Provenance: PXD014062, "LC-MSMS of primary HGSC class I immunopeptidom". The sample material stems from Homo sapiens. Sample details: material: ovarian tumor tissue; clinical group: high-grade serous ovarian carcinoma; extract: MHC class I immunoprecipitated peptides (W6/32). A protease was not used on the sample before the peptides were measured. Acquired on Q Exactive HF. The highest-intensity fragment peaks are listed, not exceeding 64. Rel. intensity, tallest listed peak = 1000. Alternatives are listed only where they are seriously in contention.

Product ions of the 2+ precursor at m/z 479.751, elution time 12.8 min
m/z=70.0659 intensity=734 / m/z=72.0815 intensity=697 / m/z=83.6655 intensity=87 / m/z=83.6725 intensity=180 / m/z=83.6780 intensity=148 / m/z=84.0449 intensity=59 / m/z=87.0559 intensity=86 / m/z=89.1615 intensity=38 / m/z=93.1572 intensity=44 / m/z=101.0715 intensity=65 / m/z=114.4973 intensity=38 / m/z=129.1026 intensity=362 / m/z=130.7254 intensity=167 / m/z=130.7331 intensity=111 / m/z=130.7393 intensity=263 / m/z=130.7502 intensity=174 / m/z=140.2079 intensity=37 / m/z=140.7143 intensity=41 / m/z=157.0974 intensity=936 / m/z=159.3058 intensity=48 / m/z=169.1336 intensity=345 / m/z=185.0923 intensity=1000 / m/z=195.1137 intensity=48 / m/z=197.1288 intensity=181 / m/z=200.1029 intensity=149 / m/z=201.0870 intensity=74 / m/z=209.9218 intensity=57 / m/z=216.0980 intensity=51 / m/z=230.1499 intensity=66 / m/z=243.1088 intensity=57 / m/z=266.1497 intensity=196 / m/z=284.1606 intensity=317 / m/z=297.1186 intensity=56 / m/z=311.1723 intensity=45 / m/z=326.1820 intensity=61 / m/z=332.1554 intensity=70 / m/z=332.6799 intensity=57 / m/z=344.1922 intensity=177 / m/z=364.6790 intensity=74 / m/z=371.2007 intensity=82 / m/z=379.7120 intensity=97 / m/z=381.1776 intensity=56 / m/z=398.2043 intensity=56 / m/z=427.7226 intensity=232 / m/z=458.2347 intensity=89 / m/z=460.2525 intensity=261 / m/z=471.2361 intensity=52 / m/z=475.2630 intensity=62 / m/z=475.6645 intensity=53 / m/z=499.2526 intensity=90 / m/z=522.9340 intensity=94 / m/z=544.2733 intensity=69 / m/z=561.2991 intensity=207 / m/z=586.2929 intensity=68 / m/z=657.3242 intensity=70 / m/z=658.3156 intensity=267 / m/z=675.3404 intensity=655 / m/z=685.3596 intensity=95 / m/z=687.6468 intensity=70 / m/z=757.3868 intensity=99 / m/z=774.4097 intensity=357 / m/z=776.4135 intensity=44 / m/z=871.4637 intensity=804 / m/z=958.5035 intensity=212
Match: SPVNTKNQA
Estimated confidence: 99%
Theoretical neutral mass: 957.4880 Da
Intensity explained: 76%
Source protein: Actin-related protein 2/3 complex subunit 5-like protein (ARPC5L, Q9BPX5)
Peaks accounted for:
Imm-P 70.0659
Imm-V 72.0815
Imm-Q-NH3 84.0449
Imm-N 87.0559
Imm-Q 101.0715
a2 157.0974
int(PV-CO) 169.1336
b2 185.0923
int(PV) 197.1288
y2-H2O 200.1029
y2-NH3 201.0870
int(NT) 216.0980
int(TK) 230.1499
int(NQ) 243.1088
b3-H2O 266.1497
b3 284.1606
int(PVN) 311.1723
int(NTK-H2O) 326.1820
y3 332.1554
int(NTK) 344.1922
b7++ 371.2007
b4-NH3 381.1776
b4 398.2043
y8-NH3++ 427.7226
int(NTKN) 458.2347
y4 460.2525
parent-NH3++ 471.2361
b5 499.2526
y5-NH3 544.2733
y5 561.2991
y6-H2O 657.3242
y6-NH3 658.3156
y6 675.3404
y7-NH3 757.3868
y7 774.4097
y8 871.4637